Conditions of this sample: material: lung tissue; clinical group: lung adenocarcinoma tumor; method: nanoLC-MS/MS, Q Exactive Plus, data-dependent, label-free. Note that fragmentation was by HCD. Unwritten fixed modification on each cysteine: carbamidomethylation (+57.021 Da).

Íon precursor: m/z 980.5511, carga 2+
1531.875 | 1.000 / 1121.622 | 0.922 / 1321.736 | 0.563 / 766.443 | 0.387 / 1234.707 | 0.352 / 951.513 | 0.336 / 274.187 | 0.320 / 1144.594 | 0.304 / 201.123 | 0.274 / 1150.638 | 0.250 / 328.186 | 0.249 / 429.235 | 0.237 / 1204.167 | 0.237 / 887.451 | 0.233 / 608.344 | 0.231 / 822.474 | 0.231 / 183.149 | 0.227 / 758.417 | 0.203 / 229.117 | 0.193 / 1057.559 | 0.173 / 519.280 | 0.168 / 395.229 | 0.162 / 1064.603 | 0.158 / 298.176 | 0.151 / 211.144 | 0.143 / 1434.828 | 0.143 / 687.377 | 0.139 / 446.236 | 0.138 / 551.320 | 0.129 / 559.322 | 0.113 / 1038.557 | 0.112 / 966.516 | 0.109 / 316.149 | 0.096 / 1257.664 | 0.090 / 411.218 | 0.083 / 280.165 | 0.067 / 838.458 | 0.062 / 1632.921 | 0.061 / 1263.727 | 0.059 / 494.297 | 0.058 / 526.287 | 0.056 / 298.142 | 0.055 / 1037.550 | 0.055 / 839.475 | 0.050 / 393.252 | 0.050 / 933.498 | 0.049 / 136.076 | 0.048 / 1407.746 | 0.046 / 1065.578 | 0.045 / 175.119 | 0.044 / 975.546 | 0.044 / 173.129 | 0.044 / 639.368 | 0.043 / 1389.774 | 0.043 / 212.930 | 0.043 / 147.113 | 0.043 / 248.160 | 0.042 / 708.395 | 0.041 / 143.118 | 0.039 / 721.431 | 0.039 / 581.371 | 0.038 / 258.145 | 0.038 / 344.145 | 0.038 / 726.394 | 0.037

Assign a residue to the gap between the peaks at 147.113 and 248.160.
The spacing comes out at 101.047. That corresponds to threonine (T), residue mass 101.048.

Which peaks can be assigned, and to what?
m/z 147.113: y1
m/z 248.160: y2
m/z 395.229: y3
m/z 494.297: y4
m/z 551.320: y5
m/z 608.344: y6
m/z 721.431: y7
m/z 822.474: y8
m/z 951.513: y9
m/z 1064.603: y10
m/z 1121.622: y11
m/z 1234.707: y12
m/z 1321.736: y13
m/z 1434.828: y14
m/z 1531.875: y15
m/z 766.443: y15++
m/z 1632.921: y16
m/z 229.117: b2
m/z 328.186: b3
m/z 429.235: b4
m/z 526.287: b5
m/z 639.368: b6
m/z 933.498: y9-H2O
m/z 708.395: b7-H2O
m/z 201.123: a2
m/z 183.149: internal-PL-CO
m/z 211.144: internal-PL
m/z 258.145: internal-SLG
m/z 280.165: internal-VTP-H2O
m/z 298.142: internal-DVT-H2O
m/z 298.176: internal-VTP
m/z 316.149: internal-DVT

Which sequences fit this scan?
LDVTPLSLGIETLGGVFTK
Confidence in the match: 99%